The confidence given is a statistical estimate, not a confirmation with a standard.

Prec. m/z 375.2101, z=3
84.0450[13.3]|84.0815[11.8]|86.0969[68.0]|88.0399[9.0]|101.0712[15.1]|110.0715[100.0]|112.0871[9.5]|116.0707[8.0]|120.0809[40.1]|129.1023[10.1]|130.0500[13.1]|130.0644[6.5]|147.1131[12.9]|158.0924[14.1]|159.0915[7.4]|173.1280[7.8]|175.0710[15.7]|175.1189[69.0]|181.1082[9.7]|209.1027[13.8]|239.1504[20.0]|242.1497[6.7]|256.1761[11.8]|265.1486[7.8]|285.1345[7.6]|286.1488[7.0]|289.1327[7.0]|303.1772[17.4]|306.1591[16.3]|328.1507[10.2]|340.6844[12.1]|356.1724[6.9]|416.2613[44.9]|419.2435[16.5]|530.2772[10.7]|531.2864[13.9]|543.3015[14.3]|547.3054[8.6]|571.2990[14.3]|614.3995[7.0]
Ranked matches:
- VRWEHIQR, 99%
Modified residues: none | Theoretical neutral mass: 1122.6047 Da | Error: +3.4 ppm | Matched intensity: 65% | Bonds covered: 5 of 7 | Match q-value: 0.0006 | Order taken from the database: V1-R2, W3-E4
Assignments:
84.0450[13.3] (immonium E-H2O)|84.0815[11.8] (n/a)|86.0969[68.0] (immonium L/I)|88.0399[9.0] (n/a)|101.0712[15.1] (immonium Q)|110.0715[100.0] (immonium H)|112.0871[9.5] (immonium R-NH3)|116.0707[8.0] (n/a)|120.0809[40.1] (b2-NH3²⁺)|129.1023[10.1] (n/a)|130.0500[13.1] (n/a)|130.0644[6.5] (n/a)|147.1131[12.9] (n/a)|158.0924[14.1] (y1-NH3)|159.0915[7.4] (immonium W)|173.1280[7.8] (n/a)|175.0710[15.7] (n/a)|175.1189[69.0] (y1)|181.1082[9.7] (n/a)|209.1027[13.8] (n/a)|239.1504[20.0] (b2-NH3)|242.1497[6.7] (internal IQ)|256.1761[11.8] (b2)|265.1486[7.8] (n/a)|285.1345[7.6] (n/a)|286.1488[7.0] (n/a)|289.1327[7.0] (n/a)|303.1772[17.4] (y2)|306.1591[16.3] (n/a)|328.1507[10.2] (n/a)|340.6844[12.1] (n/a)|356.1724[6.9] (n/a)|416.2613[44.9] (y3)|419.2435[16.5] (n/a)|530.2772[10.7] (n/a)|531.2864[13.9] (n/a)|543.3015[14.3] (a4)|547.3054[8.6] (n/a)|571.2990[14.3] (b4)|614.3995[7.0] (n/a)

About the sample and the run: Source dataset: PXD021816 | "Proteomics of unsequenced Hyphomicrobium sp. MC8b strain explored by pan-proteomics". Taxon: Hyphomicrobium sp. MC8b. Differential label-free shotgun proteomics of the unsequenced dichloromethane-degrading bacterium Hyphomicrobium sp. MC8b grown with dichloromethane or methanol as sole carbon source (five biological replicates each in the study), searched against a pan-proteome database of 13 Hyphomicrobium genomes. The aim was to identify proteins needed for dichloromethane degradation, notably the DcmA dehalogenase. Proteolytic enzyme: trypsin. Instrument = Q Exactive HF.